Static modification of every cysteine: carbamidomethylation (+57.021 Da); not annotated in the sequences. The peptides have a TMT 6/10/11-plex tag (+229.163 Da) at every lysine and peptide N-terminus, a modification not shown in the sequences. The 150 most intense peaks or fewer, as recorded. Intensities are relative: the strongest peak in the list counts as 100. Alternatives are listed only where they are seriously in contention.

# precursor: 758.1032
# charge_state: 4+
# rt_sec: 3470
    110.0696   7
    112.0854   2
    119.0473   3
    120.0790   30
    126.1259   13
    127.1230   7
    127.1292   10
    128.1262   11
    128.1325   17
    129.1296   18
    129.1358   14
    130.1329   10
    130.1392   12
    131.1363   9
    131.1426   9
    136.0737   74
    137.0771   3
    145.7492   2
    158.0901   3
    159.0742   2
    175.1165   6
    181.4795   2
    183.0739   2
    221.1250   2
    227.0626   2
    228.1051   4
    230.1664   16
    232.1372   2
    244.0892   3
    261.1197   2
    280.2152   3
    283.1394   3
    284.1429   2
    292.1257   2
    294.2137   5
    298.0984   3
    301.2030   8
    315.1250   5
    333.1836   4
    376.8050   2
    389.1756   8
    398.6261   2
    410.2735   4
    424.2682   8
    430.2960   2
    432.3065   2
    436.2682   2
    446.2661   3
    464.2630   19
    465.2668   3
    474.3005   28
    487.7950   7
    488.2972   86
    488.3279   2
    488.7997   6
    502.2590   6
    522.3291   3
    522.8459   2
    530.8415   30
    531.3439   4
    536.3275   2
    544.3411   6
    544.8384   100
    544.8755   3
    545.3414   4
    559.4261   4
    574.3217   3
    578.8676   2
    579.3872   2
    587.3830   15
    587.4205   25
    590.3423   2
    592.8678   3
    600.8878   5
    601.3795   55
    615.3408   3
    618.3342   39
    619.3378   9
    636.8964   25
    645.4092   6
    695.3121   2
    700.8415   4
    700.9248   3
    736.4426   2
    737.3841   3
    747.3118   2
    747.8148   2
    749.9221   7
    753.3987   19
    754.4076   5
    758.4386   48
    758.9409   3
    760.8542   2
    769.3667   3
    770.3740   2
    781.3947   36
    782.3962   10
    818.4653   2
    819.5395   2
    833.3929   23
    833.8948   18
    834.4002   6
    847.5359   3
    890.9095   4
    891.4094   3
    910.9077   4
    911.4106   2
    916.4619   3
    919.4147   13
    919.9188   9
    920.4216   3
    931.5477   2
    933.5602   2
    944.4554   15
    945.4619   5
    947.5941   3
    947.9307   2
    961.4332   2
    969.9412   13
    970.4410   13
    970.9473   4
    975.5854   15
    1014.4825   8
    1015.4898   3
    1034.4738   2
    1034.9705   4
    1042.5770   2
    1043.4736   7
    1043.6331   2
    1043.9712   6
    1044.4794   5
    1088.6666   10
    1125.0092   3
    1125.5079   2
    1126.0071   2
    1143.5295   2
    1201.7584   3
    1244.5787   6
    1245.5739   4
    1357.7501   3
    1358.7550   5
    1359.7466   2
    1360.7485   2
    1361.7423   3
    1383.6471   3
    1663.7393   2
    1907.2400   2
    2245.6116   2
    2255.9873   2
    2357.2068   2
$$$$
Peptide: AYPGYYFTGDGAHRTEGGYYQITGR
Assignment confidence: 99%
Modifications: only the fixed ones
Precursor mass error: -15.5 ppm
Backbone bonds with an ion: 20 of 24
From protein: Acetyl-coenzyme A synthetase 2-like, mitochondrial (Acss1, Q99NB1)
Position in protein: 517-541
Taxon: Mus musculus
Residues whose order the peaks leave open: P3-G4, G11-A12, G17-Y19
Peak labels: 175.1165 [y(1) +R]; 232.1372 [y(2) +G]; 333.1836 [y(3) +T]; 446.2661 [y(4) +I]; 574.3217 [y(5) +Q]; 737.3841 [y(6) +Y]; 1014.4825 [y(9) +GGY]; 1143.5295 [y(10) +E]; 1244.5787 [y(11) +T]; 700.8415 [y(12)++ +R]; 769.3667 [y(13)++ +H]; 833.3929 [y(15)++ +GA]; 890.9095 [y(16)++ +D]; 919.4147 [y(17)++ +G]; 969.9412 [y(18)++ +T]; 1043.4736 [y(19)++ +F]; 1125.0092 [y(20)++ +Y]; 301.2030 [b(1) +A]; 464.2630 [b(2) +Y]; 618.3342 [b(4) +PG]; 781.3947 [b(5) +Y]; 944.4554 [b(6) +Y]; 158.0901 [y(1)-NH3]; 1383.6471 [y(12)-NH3]; 760.8542 [y(13)-NH3++]; 910.9077 [y(17)-NH3++]; 961.4332 [y(18)-NH3++]; 1034.4738 [y(19)-H2O++]; 1034.9705 [y(19)-NH3++]; 436.2682 [a(2)]; 590.3423 [a(4)]; 753.3987 [a(5)]; 916.4619 [a(6)]; 244.0892 [internal DGA]; 110.0696 [Imm-H]; 112.0854 [Imm-R-NH3]; 120.0790 [Imm-F]; 136.0737 [Imm-Y]; 230.1664 [intact tag]; 126.1259 [reporter]; 127.1230 [reporter]; 127.1292 [reporter]; 128.1262 [reporter]; 128.1325 [reporter]; 129.1296 [reporter]; 129.1358 [reporter]; 130.1329 [reporter]; 130.1392 [reporter]; 131.1363 [reporter]; 131.1426 [reporter]; 137.0771 [Imm-Y iso1]; 465.2668 [b(2) iso1]; 619.3378 [b(4) iso1]; 754.4076 [a(5) iso1]; 782.3962 [b(5) iso1]; 833.8948 [y(15)++ iso1]; 834.4002 [y(15)++ iso2]; 891.4094 [y(16)++ iso1]; 911.4106 [y(17)-NH3++ iso1]; 919.9188 [y(17)++ iso1]; 920.4216 [y(17)++ iso2]; 945.4619 [b(6) iso1]; 970.4410 [y(18)++ iso1]; 970.9473 [y(18)++ iso2]; 1015.4898 [y(9) iso1]; 1043.9712 [y(19)++ iso1]; 1044.4794 [y(19)++ iso2]; 1125.5079 [y(20)++ iso1]; 1126.0071 [y(20)++ iso2]; 1245.5739 [y(11) iso1]

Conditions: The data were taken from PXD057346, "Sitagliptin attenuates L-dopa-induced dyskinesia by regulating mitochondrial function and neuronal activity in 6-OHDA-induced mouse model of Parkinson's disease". The biological material was derived from Mus musculus. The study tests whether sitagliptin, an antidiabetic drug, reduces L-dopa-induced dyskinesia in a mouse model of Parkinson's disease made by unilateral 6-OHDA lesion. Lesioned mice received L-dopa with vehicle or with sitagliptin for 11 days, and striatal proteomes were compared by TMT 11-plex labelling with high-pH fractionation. Recorded for this sample: run type: fraction series; material: striatum; mixed conditions: vehicle + L-dopa and sitagliptin + L-dopa; fraction: fraction 05. Digestion of the proteins employed trypsin. Instrument and fragmentation method: Orbitrap Exploris 240, HCD.